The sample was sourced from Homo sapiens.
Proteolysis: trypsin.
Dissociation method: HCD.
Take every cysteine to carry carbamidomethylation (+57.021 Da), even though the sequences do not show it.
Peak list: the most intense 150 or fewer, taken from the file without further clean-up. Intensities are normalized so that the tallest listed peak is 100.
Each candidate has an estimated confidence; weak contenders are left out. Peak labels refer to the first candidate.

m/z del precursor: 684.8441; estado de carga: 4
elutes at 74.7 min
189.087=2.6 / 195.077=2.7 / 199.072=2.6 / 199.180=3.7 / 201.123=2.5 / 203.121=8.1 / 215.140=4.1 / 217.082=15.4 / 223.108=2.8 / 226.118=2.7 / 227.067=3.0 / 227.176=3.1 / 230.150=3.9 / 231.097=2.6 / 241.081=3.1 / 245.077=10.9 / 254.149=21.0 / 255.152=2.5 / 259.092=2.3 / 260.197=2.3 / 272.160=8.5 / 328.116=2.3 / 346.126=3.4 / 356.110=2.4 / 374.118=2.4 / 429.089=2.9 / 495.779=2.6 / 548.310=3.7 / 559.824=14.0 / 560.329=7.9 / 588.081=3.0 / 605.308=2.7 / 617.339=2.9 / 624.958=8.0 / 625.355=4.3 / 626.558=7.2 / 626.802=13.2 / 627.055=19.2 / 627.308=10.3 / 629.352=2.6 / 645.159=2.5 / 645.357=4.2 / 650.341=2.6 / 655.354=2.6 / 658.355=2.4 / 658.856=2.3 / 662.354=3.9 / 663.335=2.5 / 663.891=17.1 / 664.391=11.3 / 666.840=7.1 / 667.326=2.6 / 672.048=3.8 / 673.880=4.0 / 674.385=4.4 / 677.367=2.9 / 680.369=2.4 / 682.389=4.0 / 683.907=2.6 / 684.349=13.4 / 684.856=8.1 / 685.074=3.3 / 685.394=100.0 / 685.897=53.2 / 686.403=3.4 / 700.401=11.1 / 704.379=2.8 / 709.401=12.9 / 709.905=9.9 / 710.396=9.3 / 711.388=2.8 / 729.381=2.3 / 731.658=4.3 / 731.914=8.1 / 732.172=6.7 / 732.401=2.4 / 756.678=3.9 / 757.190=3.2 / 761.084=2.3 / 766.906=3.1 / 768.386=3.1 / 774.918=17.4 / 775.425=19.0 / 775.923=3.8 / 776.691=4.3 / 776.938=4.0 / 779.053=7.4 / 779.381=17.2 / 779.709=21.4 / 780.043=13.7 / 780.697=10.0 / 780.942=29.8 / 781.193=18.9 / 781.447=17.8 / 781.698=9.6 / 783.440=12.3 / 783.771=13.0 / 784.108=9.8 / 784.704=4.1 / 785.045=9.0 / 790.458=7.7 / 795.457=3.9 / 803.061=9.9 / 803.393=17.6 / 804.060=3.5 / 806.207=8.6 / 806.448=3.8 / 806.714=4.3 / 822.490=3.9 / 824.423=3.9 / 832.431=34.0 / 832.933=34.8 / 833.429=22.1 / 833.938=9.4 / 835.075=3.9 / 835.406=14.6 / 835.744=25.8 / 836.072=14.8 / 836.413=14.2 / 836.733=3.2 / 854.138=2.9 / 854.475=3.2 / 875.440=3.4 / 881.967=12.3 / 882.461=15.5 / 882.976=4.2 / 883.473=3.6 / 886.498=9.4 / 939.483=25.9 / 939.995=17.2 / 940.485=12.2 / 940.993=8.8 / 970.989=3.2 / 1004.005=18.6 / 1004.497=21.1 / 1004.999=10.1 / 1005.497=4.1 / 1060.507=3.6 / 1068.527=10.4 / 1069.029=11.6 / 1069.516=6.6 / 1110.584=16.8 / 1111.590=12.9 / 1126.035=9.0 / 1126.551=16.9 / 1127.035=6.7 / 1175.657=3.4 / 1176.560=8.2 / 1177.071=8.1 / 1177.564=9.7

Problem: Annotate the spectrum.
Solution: 559.82 -> y9(2+); 617.34 -> y10(2+); 673.88 -> y11(2+); 709.40 -> y12(2+); 774.92 -> y13(2+); 832.43 -> y14(2+); 881.97 -> y15(2+); 939.48 -> y16(2+); 1004.01 -> y17(2+); 1068.53 -> y18(2+); 1126.04 -> y19(2+); 1176.56 -> y20(2+); 784.70 -> y20(3+); 272.16 -> b3; 835.08 -> b22(3+); 254.15 -> b3-18; 328.12 -> internal TDE-18; 346.13 -> internal TDE; 356.11 -> internal DEE-18; 374.12 -> internal DEE; 255.15 -> b3-18 M+1; 560.33 -> y9(2+) M+1; 674.39 -> y11(2+) M+1; 709.91 -> y12(2+) M+1; 775.43 -> y13(2+) M+1; 775.92 -> y13(2+) M+2; 785.05 -> y20(3+) M+1; 832.93 -> y14(2+) M+1; 833.43 -> y14(2+) M+2; 833.94 -> y14(2+) M+3; 1069.03 -> y18(2+) M+1; 1177.07 -> y20(2+) M+1; 1177.56 -> y20(2+) M+2

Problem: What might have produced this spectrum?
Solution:
1. ASLLTDEEDVDMALDQRFSRLPSK 99%

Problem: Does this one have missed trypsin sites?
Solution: After R17 and R20; 2 in total.

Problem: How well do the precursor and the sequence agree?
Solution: The calculated value is m/z 684.8432, and the resulting error is +1.3 ppm.